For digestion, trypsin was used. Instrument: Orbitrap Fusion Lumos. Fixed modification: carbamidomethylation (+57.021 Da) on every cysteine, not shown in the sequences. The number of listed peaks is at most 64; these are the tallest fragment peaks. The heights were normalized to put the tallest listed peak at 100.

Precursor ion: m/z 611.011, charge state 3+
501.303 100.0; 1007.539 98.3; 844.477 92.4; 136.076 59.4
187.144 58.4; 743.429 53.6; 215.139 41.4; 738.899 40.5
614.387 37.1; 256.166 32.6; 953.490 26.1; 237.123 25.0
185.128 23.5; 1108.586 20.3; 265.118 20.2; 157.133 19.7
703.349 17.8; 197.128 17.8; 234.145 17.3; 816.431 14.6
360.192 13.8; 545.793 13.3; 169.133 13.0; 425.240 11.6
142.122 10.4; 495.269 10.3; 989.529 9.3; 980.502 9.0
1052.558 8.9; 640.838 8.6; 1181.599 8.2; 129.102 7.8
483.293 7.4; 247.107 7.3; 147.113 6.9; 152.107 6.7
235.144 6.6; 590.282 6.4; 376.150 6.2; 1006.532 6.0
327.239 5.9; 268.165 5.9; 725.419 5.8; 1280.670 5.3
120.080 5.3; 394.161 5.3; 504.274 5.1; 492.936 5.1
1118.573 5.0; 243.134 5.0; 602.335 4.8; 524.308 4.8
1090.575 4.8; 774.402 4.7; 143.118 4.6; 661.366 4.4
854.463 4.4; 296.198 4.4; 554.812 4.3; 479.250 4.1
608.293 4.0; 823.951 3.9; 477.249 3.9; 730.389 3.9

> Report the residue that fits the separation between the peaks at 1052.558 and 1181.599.
Gap: 129.041 | Match: glutamate (E) | Residue mass: 129.043

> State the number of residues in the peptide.
The peptide is 17 residues long.

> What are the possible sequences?
#1 AIAVPVVEVHISNVNNR: 99%

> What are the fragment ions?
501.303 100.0 ?; 1007.539 98.3 ?; 844.477 92.4 ?; 136.076 59.4 ?
187.144 58.4 ?; 743.429 53.6 ?; 215.139 41.4 ?; 738.899 40.5 y13^2+
614.387 37.1 ?; 256.166 32.6 b3; 953.490 26.1 y8; 237.123 25.0 ?
185.128 23.5 b2; 1108.586 20.3 ?; 265.118 20.2 ?; 157.133 19.7 a2
703.349 17.8 y6; 197.128 17.8 ?; 234.145 17.3 ?; 816.431 14.6 y7
360.192 13.8 ?; 545.793 13.3 ?; 169.133 13.0 ?; 425.240 11.6 ?
142.122 10.4 ?; 495.269 10.3 ?; 989.529 9.3 ?; 980.502 9.0 ?
1052.558 8.9 y9; 640.838 8.6 y11^2+; 1181.599 8.2 y10; 129.102 7.8 ?
483.293 7.4 ?; 247.107 7.3 ?; 147.113 6.9 ?; 152.107 6.7 ?
235.144 6.6 ?; 590.282 6.4 ?; 376.150 6.2 ?; 1006.532 6.0 ?
327.239 5.9 ?; 268.165 5.9 ?; 725.419 5.8 ?; 1280.670 5.3 y11
120.080 5.3 ?; 394.161 5.3 ?; 504.274 5.1 ?; 492.936 5.1 ?
1118.573 5.0 ?; 243.134 5.0 ?; 602.335 4.8 ?; 524.308 4.8 ?
1090.575 4.8 ?; 774.402 4.7 ?; 143.118 4.6 ?; 661.366 4.4 ?
854.463 4.4 ?; 296.198 4.4 ?; 554.812 4.3 ?; 479.250 4.1 ?
608.293 4.0 ?; 823.951 3.9 y15^2+; 477.249 3.9 y8^2+; 730.389 3.9 y13-NH3^2+
Probable co-eluting peptide: LTYTELPGISK (2+, m/z 611.34): 147.113 is y1; 215.139 is b2; 234.145 is y2; 479.250 is b4; 501.303 is y5; 608.293 is b5; 614.387 is y6; 743.429 is y7; 844.477 is y8; 1007.539 is y9; 1108.586 is y10